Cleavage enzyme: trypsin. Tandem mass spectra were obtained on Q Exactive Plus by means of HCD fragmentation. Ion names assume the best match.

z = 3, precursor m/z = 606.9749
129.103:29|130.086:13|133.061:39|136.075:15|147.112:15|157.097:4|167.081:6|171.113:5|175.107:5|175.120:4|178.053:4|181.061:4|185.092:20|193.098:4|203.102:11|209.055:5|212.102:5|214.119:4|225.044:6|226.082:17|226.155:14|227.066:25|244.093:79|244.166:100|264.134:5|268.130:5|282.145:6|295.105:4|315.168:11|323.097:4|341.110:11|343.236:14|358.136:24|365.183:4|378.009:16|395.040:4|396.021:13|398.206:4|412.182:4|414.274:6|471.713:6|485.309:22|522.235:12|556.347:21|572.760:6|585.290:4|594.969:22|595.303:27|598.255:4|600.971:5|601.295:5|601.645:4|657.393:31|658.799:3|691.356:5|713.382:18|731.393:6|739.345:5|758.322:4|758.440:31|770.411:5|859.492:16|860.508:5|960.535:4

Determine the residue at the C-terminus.
Lysine [K].

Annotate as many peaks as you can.
147.112 y1, 244.166 y2, 343.236 y3, 414.274 y4, 485.309 y5, 556.347 y6, 657.393 y7, 758.440 y8, 859.492 y9, 960.535 y10, 731.393 y15^2, 244.093 b2, 358.136 b3, 129.103 y1-H2O, 130.086 y1-NH3, 226.155 y2-H2O, 226.082 b2-H2O, 227.066 b2-NH3, 341.110 b3-NH3, 600.971 p-H2O^3, 601.295 p-NH3^3, 171.113 int AV, 175.107 int TT-CO, 185.092 int TT-H2O, 203.102 int TT, 212.102 int NP, 214.119 int AAA, 315.168 int TAAA

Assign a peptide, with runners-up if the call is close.
DQNPTTTTTTTTAAAVPK - 0.99

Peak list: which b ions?
b2 and b3.

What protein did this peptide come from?
Nuclear pore complex protein DDB_G0274915 (DDB_G0274915, Q555D2), residues 199 to 216.

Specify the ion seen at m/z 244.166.
m/z 244.166 = y2; the last 2 residues (PK), charge 1+.

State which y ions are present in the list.
y1, y2, y3, y4, y5, y6, y7, y8, y9, y10 and y15.